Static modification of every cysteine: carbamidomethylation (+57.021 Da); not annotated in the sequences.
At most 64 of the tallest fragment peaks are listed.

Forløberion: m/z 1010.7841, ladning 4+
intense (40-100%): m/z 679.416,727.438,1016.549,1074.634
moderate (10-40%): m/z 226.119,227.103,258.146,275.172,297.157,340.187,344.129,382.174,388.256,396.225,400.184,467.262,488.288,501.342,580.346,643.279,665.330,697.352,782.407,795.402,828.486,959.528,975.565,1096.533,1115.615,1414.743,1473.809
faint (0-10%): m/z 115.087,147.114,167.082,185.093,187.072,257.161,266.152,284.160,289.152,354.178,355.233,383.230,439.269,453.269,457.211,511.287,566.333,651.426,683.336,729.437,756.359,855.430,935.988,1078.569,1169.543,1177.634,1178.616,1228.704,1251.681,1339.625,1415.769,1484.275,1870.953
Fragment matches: [(147.11, "y1"), (167.08, "int(PS-H2O)"), (185.09, "int(PS)"), (187.07, "int(GE)"), (226.12, "b2"), (227.10, "int(EP)"), (257.16, "y2-H2O"), (258.15, "y2-NH3"), (266.15, "int(VPS-H2O)"), (275.17, "y2"), (284.16, "int(VPS)"), (297.16, "b3"), (340.19, "int(PEI)"), (344.13, "int(PMD)"), (354.18, "b4"), (355.23, "int(IIQ)"), (383.23, "int(PSVV)"), (388.26, "y3"), (396.23, "int(VPQA)"), (400.18, "int(PSSQ)"), (439.27, "a5"), (453.27, "int(PEII)"), (457.21, "int(PMDL)"), (467.26, "b5"), (501.34, "y4"), (511.29, "int(PSVVGA)"), (580.35, "b6"), (643.28, "int(PMDLGE)"), (679.42, "b7"), (727.44, "y6"), (828.49, "y7"), (935.99, "y17^2"), (959.53, "y8"), (975.57, "b10"), (1016.55, "y9"), (1074.63, "b11"), (1115.62, "y10"), (1228.70, "y11"), (1473.81, "b15")]
Best hit: PQAGLIVPQAVPSSQPSVVGAGEPMDLGELVGMTPEIIQK - confident, 99%
Modified residues: none | Monoisotopic mass: 4039.1010 Da | Precursor mass error: +1.6 ppm | Intensity explained: 79% | From protein: Pre-mRNA-processing factor 19 (PRPF19, Q9UMS4) | Location: 136-175 | Residues whose order the peaks leave open: P1-Q2, P8-A10, P12-Q15, P16-E23, P24-E29, P35-E36

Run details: Source organism: Homo sapiens. The sample: material: cells; extract: HLA class I bound peptides (immunoprecipitation); fraction: SCX fraction 1. Precursors were fragmented using HCD.